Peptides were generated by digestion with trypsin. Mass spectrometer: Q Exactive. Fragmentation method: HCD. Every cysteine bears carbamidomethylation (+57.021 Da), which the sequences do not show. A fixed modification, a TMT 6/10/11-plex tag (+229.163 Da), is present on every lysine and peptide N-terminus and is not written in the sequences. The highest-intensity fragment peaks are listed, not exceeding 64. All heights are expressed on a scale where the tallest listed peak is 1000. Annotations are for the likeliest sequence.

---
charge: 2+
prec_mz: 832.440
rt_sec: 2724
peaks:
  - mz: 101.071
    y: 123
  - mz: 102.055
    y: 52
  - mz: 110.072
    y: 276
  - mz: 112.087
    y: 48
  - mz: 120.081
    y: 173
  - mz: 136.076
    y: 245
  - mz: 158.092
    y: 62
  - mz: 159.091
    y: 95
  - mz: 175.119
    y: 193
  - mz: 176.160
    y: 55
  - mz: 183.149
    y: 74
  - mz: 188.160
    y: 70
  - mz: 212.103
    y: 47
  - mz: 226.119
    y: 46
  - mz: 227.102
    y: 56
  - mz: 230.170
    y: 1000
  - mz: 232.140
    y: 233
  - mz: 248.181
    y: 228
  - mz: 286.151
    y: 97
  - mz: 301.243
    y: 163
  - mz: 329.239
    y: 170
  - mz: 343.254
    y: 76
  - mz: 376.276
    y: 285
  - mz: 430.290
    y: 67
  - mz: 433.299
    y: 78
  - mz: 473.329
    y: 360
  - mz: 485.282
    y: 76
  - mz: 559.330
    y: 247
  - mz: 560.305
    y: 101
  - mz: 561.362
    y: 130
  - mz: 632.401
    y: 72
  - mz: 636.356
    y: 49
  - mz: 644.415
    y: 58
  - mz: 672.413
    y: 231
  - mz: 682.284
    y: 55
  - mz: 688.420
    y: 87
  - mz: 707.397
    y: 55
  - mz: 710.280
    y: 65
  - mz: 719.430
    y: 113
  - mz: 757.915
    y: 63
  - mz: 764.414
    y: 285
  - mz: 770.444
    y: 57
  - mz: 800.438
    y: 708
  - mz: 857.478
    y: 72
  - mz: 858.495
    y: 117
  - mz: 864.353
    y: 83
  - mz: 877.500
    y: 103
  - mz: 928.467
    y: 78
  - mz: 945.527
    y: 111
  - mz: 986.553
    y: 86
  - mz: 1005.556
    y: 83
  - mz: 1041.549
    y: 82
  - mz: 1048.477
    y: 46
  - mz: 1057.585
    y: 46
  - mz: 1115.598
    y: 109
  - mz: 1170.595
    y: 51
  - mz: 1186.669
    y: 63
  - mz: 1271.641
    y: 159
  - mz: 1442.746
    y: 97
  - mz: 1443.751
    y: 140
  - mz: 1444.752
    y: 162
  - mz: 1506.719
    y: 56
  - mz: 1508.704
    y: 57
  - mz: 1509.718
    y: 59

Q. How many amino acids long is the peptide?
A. 11 residues.

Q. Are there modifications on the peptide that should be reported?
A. Yes. What should be reported: oxidation on M9.

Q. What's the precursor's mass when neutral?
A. Result 1662.865 Da; calc: (m/z − 1.00728) × 2.

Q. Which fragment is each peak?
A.
101.071	immonium Q
102.055	immonium E
112.087	immonium R-NH3
158.092	y1-NH3
159.091	immonium W
175.119	y1
230.170	cleaved tag
286.151	y2-NH3
301.243	a1
329.239	b1
430.290	b2
485.282	y4-CH4SO
559.330	b3
644.415	a4
672.413	b4
800.438	precursor-CH4SO^2
858.495	b5
928.467	y7-CH4SO
986.553	b6
1041.549	y8-CH4SO
1115.598	b7
1170.595	y9-CH4SO
1271.641	y10-CH4SO

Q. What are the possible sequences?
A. VTEIWQEVM[+15.9949]QR, 99%

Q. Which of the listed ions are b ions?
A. b1, b2, b3, b4, b5, b6 and b7.